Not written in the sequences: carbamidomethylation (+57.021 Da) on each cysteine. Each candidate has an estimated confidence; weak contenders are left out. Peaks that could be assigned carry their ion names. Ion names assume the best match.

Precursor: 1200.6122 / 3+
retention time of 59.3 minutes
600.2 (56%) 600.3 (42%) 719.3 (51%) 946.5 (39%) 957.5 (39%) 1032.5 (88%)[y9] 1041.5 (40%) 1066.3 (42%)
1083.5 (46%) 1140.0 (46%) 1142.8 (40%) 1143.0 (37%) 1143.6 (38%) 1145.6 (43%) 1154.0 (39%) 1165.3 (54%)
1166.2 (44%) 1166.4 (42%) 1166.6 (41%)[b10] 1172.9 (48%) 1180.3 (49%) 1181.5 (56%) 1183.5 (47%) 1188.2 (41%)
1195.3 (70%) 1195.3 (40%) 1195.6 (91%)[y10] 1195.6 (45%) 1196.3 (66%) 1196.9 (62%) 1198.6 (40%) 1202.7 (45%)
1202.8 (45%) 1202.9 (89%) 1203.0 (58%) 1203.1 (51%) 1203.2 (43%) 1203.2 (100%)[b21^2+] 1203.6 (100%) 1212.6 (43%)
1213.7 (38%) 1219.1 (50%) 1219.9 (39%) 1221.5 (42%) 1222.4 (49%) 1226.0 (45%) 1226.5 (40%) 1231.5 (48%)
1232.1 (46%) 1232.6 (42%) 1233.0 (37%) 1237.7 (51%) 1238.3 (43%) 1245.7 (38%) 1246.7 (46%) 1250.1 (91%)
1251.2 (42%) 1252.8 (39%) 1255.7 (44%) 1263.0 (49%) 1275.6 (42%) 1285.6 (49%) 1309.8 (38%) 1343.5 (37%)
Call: TYLQGQNVYVGTSIYFTLDIQYSNLEDLTIK
Estimated confidence: 60%
Not ruled out: none close

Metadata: The specimen is from Euglena gracilis. Sample details: strain: NIES-48; material: cells; treatment: aerobic; medium: nitrogen-free modified Cramer-Myers medium pH 3.5; extract: K-epsilon-GG ubiquitin remnant peptide enrichment; method: timsTOF HT, 60 min gradient, DDA. The enzyme used for digestion was trypsin. Expect fragment mass errors of up to 0.5 m/z.